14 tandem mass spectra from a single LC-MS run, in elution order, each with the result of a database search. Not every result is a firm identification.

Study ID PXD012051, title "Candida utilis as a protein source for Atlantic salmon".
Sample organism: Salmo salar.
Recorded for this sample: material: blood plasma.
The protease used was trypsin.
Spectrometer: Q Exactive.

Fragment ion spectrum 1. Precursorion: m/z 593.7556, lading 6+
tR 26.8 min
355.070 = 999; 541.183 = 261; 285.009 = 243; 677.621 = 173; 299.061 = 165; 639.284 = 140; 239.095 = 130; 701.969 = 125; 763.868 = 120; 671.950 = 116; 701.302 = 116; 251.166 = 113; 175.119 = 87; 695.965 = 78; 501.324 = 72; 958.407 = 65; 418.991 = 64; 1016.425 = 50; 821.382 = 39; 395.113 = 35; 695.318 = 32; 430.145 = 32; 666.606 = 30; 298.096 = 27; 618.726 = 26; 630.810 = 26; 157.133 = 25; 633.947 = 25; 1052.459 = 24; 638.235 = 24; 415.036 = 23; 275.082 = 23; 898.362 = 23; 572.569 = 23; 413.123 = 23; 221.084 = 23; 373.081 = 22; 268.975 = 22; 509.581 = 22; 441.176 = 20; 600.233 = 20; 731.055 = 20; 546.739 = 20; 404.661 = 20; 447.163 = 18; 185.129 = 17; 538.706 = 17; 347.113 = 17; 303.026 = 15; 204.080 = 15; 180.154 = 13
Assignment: HC[Carbamidomethyl]DQPSTATNC[Carbamidomethyl]AIANGGC[Carbamidomethyl]DHEC[Carbamidomethyl]QNNKDGLRR isolated at M+1
Estimated confidence: 0.75
Alternative assignments: HC[Carbamidomethyl]DQPSTATNC[Carbamidomethyl]AIAN[Deamidated]GGC[Carbamidomethyl]DHEC[Carbamidomethyl]QNNKDGLRR (0.15)
Species: Salmo salar | Measured neutral mass: 3556.490 Da (M+1 peak)
Annotated peaks (first sequence): b4 = 541.183, y16(3+) = 639.284, y12(2+) = 763.868, y4(2+) = 251.166, y1 = 175.119, y4 = 501.324, y16(2+) = 958.407, y13(2+) = 821.382, b3-18 = 395.113, b2 = 298.096, y10(2+) = 630.810, b5 = 638.235, int GGC[Carbamidomethyl] = 275.082, b3 = 413.123, y12(3+) = 509.581, b7-18(2+) = 404.661, int ATNC[Carbamidomethyl] = 447.163

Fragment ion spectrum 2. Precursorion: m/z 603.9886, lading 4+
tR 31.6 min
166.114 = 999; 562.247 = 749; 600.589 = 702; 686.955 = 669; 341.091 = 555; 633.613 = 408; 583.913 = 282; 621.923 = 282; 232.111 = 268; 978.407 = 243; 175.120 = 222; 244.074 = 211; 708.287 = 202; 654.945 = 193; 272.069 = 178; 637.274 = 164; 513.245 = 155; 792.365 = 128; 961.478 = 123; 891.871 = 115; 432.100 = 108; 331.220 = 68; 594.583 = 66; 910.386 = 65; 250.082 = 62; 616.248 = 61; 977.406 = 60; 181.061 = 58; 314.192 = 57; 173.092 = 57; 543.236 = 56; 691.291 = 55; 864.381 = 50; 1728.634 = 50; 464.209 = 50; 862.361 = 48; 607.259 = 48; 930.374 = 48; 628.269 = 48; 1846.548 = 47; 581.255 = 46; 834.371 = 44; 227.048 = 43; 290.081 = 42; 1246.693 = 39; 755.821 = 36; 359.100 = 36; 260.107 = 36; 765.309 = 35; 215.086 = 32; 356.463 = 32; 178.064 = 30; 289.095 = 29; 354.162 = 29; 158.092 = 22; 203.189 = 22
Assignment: EC[Carbamidomethyl]C[Carbamidomethyl]VDGM[Oxidation]RDNTMGYTC[Carbamidomethyl]DRR isolated at M+1
Estimated confidence: 0.85
Alternative assignments: nothing close
Explained intensity: 32% | Measured neutral mass: 2411.925 Da (M+1 peak) | Order taken from the database: E1-C2, D5-D9, N10-M12, G13-Y14, T15-D17
Annotated peaks: y2(2+) = 166.114, y15(3+) = 621.923, y1 = 175.120, y17(3+) = 708.287, y16(3+) = 654.945, b2-18 = 272.069, y10(2+) = 637.274, b3-18 = 432.100, y2 = 331.220, y7-17 = 910.386, y2-17 = 314.192, y7(2+) = 464.209, y10-18(2+) = 628.269, b2 = 290.081, y5(2+) = 354.162, y1-17 = 158.092

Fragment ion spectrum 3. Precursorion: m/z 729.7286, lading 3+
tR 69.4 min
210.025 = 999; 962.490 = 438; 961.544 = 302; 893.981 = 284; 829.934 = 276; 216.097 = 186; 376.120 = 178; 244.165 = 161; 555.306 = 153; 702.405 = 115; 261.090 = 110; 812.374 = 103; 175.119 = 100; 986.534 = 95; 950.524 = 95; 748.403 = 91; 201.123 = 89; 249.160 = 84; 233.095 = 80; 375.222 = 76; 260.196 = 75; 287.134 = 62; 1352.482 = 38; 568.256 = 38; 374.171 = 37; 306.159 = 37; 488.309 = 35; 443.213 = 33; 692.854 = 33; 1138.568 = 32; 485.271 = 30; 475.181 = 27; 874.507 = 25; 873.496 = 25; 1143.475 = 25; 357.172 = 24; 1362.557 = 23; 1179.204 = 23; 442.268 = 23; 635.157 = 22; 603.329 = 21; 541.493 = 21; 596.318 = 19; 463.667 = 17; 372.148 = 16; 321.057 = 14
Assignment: NTAIKYINIGYQRELAYR isolated at M+1
Estimated confidence: 0.90
Alternative assignments: nothing close
Explained intensity: 23% | Measured neutral mass: 2186.164 Da (M+1 peak) | Order taken from the database: N1-T2, I7-Y17
Annotated peaks: y14(2+) = 893.981, y13(2+) = 829.934, b2 = 216.097, y1 = 175.119, y15(2+) = 950.524, y12(2+) = 748.403, b3 = 287.134, y9-17 = 1138.568

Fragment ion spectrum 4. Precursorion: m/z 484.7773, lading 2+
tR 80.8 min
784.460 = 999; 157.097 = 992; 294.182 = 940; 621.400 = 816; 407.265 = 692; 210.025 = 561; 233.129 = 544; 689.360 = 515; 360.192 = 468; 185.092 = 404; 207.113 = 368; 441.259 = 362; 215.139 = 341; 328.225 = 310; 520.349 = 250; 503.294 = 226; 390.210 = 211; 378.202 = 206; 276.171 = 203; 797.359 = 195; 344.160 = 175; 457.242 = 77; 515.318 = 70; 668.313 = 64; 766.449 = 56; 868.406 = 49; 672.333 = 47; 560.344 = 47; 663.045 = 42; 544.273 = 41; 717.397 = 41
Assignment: SPYTILFK
Estimated confidence: 0.99
Alternative assignments: nothing close
Explained intensity: 69% | Measured neutral mass: 967.540 Da | Cleavage: one end was not made by the enzyme | Order taken from the database: F7-K8
Annotated peaks: y6 = 784.460, a2 = 157.097, y2 = 294.182, y5 = 621.400, y3 = 407.265, int YTI-18 = 360.192, b2 = 185.092, y7(2+) = 441.259, int TI = 215.139, int TIL = 328.225, y4 = 520.349, int YTI = 378.202, y2-18 = 276.171, y6-18 = 766.449, b5-18 = 544.273

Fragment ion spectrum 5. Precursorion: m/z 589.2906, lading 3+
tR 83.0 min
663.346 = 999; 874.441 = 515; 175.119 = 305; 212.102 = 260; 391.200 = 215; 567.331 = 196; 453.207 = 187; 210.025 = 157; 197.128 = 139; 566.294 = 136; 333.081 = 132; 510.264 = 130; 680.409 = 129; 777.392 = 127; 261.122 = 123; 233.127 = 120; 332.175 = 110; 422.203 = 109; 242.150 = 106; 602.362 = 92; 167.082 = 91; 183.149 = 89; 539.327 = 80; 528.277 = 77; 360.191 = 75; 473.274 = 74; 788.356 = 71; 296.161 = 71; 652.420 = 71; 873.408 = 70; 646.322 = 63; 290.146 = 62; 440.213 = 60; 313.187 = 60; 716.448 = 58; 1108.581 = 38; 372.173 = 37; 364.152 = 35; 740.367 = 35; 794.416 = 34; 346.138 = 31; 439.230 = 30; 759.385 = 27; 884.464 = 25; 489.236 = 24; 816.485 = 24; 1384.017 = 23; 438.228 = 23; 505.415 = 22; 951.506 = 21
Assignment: QLASGAFTDPNPLYDR isolated at M+1
Estimated confidence: 0.99
Alternative assignments: nothing close
Explained intensity: 60% | Measured neutral mass: 1764.850 Da (M+1 peak) | Order taken from the database: Q1-L2, S4-A6, F7-D9
Annotated peaks: y5 = 663.346, y7 = 874.441, y1 = 175.119, int PN = 212.102, y3 = 453.207, y4 = 566.294, b6-18 = 510.264, y6 = 777.392, y5(2+) = 332.175, b2 = 242.150, b6 = 528.277, b3-17 = 296.161, b9-18 = 873.408, y5-17 = 646.322, y2 = 290.146, b5-17 = 440.213, b3 = 313.187, int FTD = 364.152, int FTD-18 = 346.138, b5-18 = 439.230, y6-18 = 759.385, int PLYD = 489.236

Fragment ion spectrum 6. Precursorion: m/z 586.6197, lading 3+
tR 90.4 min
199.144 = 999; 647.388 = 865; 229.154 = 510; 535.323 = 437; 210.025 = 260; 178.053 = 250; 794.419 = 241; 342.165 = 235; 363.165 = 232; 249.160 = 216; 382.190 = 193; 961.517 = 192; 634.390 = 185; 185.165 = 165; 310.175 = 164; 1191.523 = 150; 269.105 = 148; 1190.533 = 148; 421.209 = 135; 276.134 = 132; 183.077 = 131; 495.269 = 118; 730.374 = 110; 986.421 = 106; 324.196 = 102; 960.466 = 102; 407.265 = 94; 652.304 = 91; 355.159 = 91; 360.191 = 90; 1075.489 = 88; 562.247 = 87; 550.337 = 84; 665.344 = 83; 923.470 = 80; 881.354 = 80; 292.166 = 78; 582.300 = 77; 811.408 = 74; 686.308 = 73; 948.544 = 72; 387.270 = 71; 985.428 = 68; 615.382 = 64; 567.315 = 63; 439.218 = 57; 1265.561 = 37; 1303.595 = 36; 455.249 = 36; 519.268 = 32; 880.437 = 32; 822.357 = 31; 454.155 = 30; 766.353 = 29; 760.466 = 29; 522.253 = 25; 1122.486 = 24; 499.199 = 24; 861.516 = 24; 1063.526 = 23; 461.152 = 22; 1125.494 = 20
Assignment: [Delta:H(2)C(2)]-SIDLLDDTEYKEYK
Estimated confidence: 0.85
Alternative assignments: nothing close
Explained intensity: 31% | Measured neutral mass: 1756.837 Da | Order taken from the database: S1-I2, T8-E9, Y13-K14
Annotated peaks: a2 = 199.144, b3 = 342.165, y2 = 310.175, b10 = 1191.523, y9 = 1190.533, y3-18 = 421.209, y5 = 730.374, y7 = 960.466, y10(2+) = 652.304, y8 = 1075.489, b6-18 = 665.344, y2-18 = 292.166, y4 = 567.315, y3 = 439.218, y10 = 1303.595, b4 = 455.249, y12(2+) = 766.353, int TEYK = 522.253, int DDTE = 461.152

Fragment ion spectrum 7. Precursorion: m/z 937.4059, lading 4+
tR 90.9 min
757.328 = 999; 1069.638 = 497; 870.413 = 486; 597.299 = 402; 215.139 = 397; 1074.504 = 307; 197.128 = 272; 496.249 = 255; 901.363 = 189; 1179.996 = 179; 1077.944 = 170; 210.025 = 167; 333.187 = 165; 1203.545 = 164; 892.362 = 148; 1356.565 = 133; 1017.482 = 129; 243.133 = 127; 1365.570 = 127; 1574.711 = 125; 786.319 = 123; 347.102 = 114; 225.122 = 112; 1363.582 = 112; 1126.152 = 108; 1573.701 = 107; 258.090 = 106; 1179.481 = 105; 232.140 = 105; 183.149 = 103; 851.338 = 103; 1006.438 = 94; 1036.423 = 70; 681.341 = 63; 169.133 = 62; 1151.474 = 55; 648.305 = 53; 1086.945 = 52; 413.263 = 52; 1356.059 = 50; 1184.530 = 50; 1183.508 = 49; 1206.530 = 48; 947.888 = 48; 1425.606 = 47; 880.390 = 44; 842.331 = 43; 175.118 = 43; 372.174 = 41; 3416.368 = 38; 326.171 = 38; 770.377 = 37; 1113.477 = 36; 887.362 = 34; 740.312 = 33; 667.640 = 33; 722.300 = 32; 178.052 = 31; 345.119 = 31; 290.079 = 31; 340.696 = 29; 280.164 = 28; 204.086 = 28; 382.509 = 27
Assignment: EIEPC[Carbamidomethyl]SPPSRFDC[Carbamidomethyl]THEETPLC[Carbamidomethyl]EGFLC[Carbamidomethyl]TYTGR isolated at M+1
Estimated confidence: 0.99
Alternative assignments: nothing close
Explained intensity: 61% | Species: Salmo salar | Measured neutral mass: 3745.594 Da (M+1 peak) | Order taken from the database: E1-I2, P4-E17, P19-L20
Annotated peaks: y6 = 757.328, y7 = 870.413, y5 = 597.299, a2 = 215.139, y9 = 1074.504, y4 = 496.249, b18-18(2+) = 1077.944, y3 = 333.187, y10 = 1203.545, b23-17(2+) = 1356.565, y8 = 1017.482, b2 = 243.133, y13 M+1 = 1574.711, int C[Carbamidomethyl]EG = 347.102, b2-18 = 225.122, y11 = 1363.582, y13 = 1573.701, int PC[Carbamidomethyl] = 258.090, y2 = 232.140, b17(2+) = 1036.423, b18(2+) = 1086.945, b23-18(2+) = 1356.059, b20-17(2+) = 1183.508, y1 = 175.118, b3 = 372.174, y6-17 = 740.312, int PC[Carbamidomethyl]S = 345.119, int C[Carbamidomethyl]E = 290.079

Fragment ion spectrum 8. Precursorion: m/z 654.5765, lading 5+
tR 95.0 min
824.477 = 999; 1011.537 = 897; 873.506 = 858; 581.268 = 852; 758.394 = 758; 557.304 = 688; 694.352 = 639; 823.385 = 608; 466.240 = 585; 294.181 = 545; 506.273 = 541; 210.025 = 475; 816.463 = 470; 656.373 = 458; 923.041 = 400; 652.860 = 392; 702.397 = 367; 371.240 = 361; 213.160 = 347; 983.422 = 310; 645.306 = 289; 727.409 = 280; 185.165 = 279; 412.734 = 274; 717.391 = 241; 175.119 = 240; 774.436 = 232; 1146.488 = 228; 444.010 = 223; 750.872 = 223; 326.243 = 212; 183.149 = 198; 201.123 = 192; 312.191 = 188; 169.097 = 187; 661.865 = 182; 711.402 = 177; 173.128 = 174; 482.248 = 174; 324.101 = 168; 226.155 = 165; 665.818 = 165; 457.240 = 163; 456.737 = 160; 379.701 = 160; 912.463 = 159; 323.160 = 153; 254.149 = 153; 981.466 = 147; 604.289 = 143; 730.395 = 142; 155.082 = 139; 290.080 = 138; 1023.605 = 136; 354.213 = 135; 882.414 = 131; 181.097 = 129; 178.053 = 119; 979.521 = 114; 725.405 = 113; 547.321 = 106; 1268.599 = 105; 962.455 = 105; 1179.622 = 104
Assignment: TRSHYIPGVPLTVVVVVRLPNGSPAVGEPVR isolated at M+3
Estimated confidence: 0.99
Alternative assignments: nothing close
Explained intensity: 54% | Species: Salmo salar | Measured neutral mass: 3267.846 Da (M+3 peak) | Order taken from the database: T1-H4, P7-G8, P10-T12, V17-L19, P20-S23, G27-E28, P29-V30
Annotated peaks: b9 = 1011.537, y17(2+) = 873.506, b6 = 758.394, y5 = 557.304, int PLT-18 = 294.181, b9(2+) = 506.273, y6 = 656.373, y18(2+) = 923.041, b12-18(2+) = 652.860, b13-18(2+) = 702.397, y3 = 371.240, b5 = 645.306, y7 = 727.409, y8(2+) = 412.734, y1 = 175.119, y15(2+) = 774.436, int TV = 201.123, int PLT = 312.191, int PA = 169.097, b12(2+) = 661.865, b13(2+) = 711.402, int TV-28 = 173.128, b4 = 482.248, b8(2+) M+1 = 457.240, b8(2+) = 456.737, b6(2+) = 379.701, b8 = 912.463, b5(2+) = 323.160, int PGV = 254.149, a6 = 730.395, int PG = 155.082, y3-17 = 354.213, y12 = 1179.622

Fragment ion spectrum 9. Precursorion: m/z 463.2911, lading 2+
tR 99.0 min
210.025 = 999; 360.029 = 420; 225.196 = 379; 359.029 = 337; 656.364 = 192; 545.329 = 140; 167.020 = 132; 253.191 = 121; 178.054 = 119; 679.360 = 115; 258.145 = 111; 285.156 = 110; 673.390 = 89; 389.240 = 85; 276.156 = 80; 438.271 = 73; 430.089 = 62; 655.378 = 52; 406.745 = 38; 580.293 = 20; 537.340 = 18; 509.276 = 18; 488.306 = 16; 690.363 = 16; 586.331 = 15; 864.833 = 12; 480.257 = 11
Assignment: [Delta:H(2)C(2)]-ILQGVLEK
Estimated confidence: 0.85
Alternative assignments: nothing close
Explained intensity: 39% | Measured neutral mass: 924.568 Da | Order taken from the database: I1-L2, E7-K8
Annotated peaks: a2 = 225.196, y6-17 = 656.364, y5 = 545.329, b2 = 253.191, y2-18 = 258.145, int QGV = 285.156, y6 = 673.390, y3 = 389.240, y2 = 276.156, b4 = 438.271, y6-18 = 655.378, b5 = 537.340, y4 = 488.306

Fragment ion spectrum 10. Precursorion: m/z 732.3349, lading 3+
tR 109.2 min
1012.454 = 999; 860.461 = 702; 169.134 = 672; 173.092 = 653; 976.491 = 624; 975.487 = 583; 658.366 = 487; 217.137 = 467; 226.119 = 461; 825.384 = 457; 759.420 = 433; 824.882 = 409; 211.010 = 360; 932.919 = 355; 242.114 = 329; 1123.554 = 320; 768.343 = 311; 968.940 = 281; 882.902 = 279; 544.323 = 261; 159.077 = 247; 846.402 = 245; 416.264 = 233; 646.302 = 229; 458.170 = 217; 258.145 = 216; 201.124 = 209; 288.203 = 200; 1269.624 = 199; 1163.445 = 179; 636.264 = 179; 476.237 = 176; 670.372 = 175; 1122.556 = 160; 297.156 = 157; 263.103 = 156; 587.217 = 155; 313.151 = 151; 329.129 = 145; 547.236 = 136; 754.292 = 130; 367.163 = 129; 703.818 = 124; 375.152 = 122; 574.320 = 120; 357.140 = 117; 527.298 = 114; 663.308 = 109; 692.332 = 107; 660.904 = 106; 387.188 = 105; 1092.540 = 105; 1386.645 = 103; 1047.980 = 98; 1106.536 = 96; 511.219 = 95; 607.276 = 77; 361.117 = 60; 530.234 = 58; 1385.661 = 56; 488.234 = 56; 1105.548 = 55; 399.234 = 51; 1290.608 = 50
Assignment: TASATDIEDFFDTTNQQIR with a sodium ion in place of a proton (+21.982 Da) (unlocalised)
Estimated confidence: 0.90
Alternative assignments: nothing close
Species: Salmo salar | Measured neutral mass: 2193.983 Da
Annotated peaks: y7 = 860.461, b2 = 173.092, y8 M+1 = 976.491, y8 = 975.487, y5 = 658.366, y13(2+) M+1 = 825.384, y6 = 759.420, y13(2+) = 824.882, y15(2+) = 932.919, b3-18 = 242.114, y12(2+) = 768.343, y4 = 544.323, y3 = 416.264, y2 = 288.203, y10 = 1269.624, y9 = 1122.556, b4-18 = 313.151, b6 = 547.236, y11(2+) = 703.818, int SATD = 375.152, y4-17 = 527.298, int FFDT = 511.219, y3-17 = 399.234

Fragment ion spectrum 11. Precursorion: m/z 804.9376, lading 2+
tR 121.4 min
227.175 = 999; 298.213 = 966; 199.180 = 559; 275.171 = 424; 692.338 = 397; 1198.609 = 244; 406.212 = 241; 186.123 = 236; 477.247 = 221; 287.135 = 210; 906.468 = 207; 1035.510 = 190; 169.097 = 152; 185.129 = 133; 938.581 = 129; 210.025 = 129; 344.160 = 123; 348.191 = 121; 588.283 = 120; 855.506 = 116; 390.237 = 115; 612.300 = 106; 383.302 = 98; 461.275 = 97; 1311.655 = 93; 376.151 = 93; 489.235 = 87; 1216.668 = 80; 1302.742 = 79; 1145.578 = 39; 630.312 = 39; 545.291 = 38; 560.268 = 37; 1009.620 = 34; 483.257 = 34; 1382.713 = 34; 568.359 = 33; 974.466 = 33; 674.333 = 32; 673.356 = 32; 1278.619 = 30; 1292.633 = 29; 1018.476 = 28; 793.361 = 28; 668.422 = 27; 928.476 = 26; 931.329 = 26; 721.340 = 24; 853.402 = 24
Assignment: LLALYETISQAMK[Carbamidomethyl]A
Estimated confidence: 0.70
Alternative assignments: nothing close
Measured neutral mass: 1607.861 Da
Annotated peaks: b2 = 227.175, b3 = 298.213, a2 = 199.180, y2 = 275.171, y6 = 692.338, y3 = 406.212, y4 = 477.247, int SQA = 287.135, y8 = 906.468, y9 = 1035.510, int LA = 185.129, int ALY = 348.191, y5-17 = 588.283, int LALY = 461.275, y11 = 1311.655, y12 = 1382.713, y6-18 = 674.333, y9-17 = 1018.476

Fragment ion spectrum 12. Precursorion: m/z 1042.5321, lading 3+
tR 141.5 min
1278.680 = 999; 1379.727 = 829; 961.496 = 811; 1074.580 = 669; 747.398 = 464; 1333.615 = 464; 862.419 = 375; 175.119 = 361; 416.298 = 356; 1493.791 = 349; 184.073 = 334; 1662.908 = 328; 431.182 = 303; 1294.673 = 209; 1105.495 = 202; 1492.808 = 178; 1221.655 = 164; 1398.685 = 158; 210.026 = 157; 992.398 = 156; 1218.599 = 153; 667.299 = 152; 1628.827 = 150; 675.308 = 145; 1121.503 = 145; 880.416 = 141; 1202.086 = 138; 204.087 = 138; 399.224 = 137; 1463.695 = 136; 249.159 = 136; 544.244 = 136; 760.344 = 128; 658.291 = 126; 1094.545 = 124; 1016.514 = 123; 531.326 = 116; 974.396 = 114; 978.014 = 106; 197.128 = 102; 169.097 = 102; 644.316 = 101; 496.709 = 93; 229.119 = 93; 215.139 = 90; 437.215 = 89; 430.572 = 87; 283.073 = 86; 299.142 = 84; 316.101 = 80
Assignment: NSERDATM[Oxidation]SILDIGLLTGFIVDTDDLKR isolated at M+1
Estimated confidence: 0.99
Alternative assignments: nothing close
Explained intensity: 61% | Measured neutral mass: 3124.574 Da (M+1 peak) | Order taken from the database: N1-I10, L11-D12, T23-D24, L26-K27
Annotated peaks: y11 = 1278.680, y12 = 1379.727, y8 = 961.496, y9 = 1074.580, y6 = 747.398, y7 = 862.419, y1 = 175.119, y3 = 416.298, b2-18 = 184.073, y15 = 1662.908, y13 = 1492.808, y10 = 1221.655, b13-64 = 1398.685, b12(2+) = 675.308, b10 = 1121.503, int LDIG = 399.224, b14(2+) = 760.344, y4 = 531.326, int LT-18 = 197.128, int LD = 229.119, int LT = 215.139

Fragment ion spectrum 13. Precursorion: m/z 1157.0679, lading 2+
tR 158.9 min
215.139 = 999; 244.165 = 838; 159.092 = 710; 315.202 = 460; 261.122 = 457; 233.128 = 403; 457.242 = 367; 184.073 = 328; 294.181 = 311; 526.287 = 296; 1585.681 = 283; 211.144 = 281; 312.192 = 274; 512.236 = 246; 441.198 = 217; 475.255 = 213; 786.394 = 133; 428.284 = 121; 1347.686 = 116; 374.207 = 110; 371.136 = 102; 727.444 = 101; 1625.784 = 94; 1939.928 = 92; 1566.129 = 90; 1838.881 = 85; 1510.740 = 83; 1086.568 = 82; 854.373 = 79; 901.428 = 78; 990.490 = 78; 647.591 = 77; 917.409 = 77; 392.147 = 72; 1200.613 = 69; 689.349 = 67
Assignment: YPLTVDFEDFGWDWIIAPK isolated at M+1
Estimated confidence: 0.99
Alternative assignments: nothing close
Explained intensity: 76% | Measured neutral mass: 2312.121 Da (M+1 peak) | Order taken from the database: Y1-P2, V5-D6, F7-E8, D9-D13, W14-I15, P18-K19
Annotated peaks: int LT = 215.139, y2 = 244.165, imm(W) = 159.092, y3 = 315.202, b2 = 261.122, a2 = 233.128, b4-18 = 457.242, int PLT-18 = 294.181, int PLTVD = 526.287, b13 = 1585.681, int PL = 211.144, int PLT = 312.192, b4 = 475.255, y4 = 428.284, y11 = 1347.686, b3 = 374.207, y6 = 727.444, int DFE = 392.147, b6 = 689.349

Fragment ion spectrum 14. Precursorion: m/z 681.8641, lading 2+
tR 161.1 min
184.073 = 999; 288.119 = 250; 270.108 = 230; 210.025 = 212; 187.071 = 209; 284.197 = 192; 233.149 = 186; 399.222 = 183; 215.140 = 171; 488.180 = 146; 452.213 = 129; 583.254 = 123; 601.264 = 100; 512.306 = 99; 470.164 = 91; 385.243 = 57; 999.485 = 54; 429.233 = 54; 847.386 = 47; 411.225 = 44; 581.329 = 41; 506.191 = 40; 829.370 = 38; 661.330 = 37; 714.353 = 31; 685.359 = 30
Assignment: DATMSILDIGLLT
Estimated confidence: 0.90
Alternative assignments: nothing close
Explained intensity: 52% | Measured neutral mass: 1361.714 Da | Cleavage: one end was not made by the enzyme | Order taken from the database: D1-A2, M4-S5, I6-D8, I9-L11, L12-T13
Annotated peaks: b3 = 288.119, b3-18 = 270.108, b2 = 187.071, int IGL = 284.197, y2 = 233.149, int LDIG = 399.222, y2-18 = 215.140, b5-18 = 488.180, b6-18 = 601.264, y4-18 = 385.243, b10-18 = 999.485, int SILD = 429.233, b8 = 847.386, b5 = 506.191, b8-18 = 829.370, b7-18 = 714.353